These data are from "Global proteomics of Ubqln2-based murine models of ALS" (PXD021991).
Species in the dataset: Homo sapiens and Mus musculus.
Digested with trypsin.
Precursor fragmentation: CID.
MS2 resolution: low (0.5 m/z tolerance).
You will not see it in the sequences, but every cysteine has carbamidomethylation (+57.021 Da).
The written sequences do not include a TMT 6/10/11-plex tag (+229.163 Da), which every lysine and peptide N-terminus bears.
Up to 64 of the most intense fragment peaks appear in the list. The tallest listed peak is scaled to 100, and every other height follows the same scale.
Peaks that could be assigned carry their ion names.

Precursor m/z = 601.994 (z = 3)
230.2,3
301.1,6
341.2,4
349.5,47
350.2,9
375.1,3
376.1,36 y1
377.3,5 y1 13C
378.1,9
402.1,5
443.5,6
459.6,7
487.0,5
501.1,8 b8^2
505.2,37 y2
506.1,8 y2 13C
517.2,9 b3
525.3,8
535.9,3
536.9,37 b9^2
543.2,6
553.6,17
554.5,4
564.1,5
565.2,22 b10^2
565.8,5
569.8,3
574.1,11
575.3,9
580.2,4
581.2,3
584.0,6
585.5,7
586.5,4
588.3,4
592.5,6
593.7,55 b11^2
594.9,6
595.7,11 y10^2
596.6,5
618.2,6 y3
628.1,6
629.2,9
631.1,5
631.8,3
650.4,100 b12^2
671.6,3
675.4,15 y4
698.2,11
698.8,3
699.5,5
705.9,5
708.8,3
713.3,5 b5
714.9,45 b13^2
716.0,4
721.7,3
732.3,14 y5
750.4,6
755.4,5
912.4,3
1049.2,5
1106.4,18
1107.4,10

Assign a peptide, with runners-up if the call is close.
  ESAPVCGAAGGLEK, high

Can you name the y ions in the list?
y1, y2, y3, y4, y5 and y10.

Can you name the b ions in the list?
b3, b5, b8, b9, b10, b11, b12 and b13.

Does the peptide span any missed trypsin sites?
Missed cleavages: none.